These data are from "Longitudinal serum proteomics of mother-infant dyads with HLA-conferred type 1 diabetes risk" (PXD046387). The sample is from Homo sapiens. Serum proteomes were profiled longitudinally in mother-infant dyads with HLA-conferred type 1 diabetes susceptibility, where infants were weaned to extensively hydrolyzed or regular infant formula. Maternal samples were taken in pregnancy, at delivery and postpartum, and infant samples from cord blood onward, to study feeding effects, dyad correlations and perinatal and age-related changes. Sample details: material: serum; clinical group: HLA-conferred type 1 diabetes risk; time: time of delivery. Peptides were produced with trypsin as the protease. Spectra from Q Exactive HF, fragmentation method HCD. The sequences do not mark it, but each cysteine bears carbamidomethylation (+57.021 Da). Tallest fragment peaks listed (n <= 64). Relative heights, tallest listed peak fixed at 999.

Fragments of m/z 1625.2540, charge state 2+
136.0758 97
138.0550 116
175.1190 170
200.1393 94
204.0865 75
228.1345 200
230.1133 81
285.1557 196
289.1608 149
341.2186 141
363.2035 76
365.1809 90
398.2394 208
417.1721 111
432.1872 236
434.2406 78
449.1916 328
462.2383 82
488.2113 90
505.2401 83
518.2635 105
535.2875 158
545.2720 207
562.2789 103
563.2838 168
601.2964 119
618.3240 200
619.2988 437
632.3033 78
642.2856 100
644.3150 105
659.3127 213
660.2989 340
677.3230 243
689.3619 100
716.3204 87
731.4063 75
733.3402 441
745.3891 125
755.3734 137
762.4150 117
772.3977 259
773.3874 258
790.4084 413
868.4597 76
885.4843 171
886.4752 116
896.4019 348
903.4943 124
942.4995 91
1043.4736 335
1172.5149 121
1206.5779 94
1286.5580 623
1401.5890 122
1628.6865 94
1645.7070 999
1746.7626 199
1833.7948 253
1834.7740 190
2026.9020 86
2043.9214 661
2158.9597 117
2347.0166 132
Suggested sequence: TAGYGINILGMDPLSTPFDNEFYNGLCNR
ID confidence: 99%
Formula: C143H213N37O46S2
Monoisotopic mass: 3248.4907 Da
Explained intensity: 82%
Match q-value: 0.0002
Species: Homo sapiens
Stretches of unproven order: T1-G3, Y4-I6, G10-M11, P13-L14, P17-F18
Fragment ions:
175.1190,y1
289.1608,y2
449.1916,y3
562.2789,y4
619.2988,y5
733.3402,y6
896.4019,y7
1043.4736,y8
1172.5149,y9
1286.5580,y10
1401.5890,y11
1645.7070,y13
1746.7626,y14
1833.7948,y15
2043.9214,y17
2158.9597,y18
2347.0166,y20
230.1133,b3
563.2838,b6
677.3230,b7
790.4084,b8
903.4943,b9
1206.5779,b12
716.3204,y6-NH3
1628.6865,y13-NH3
2026.9020,y17-NH3
432.1872,b5-H2O
545.2720,b6-H2O
659.3127,b7-H2O
660.2989,b7-NH3
772.3977,b8-H2O
773.3874,b8-NH3
885.4843,b9-H2O
886.4752,b9-NH3
942.4995,b10-H2O
535.2875,a6
762.4150,a8
200.1393,int. IN-CO
228.1345,int. IN
285.1557,int. GIN
341.2186,int. INI
398.2394,int. GINI
136.0758,imm(Y)